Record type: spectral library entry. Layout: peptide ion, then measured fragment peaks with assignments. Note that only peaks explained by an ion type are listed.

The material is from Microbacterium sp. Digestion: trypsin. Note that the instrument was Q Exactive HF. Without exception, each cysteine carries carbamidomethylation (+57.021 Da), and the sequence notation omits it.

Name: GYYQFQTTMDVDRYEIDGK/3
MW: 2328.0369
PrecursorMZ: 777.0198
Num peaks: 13
186.123 8 y2-H2O
193.097 100 a2
204.134 83 y2
221.092 30 b2
248.138 7 internal QF-CO
276.134 21 internal QF
292.129 54 internal YQ
319.162 29 y3
384.154 14 b3
432.244 8 y4
512.216 5 b4
880.459 12 y7
1209.575 7 y10
Confidence in the match: firm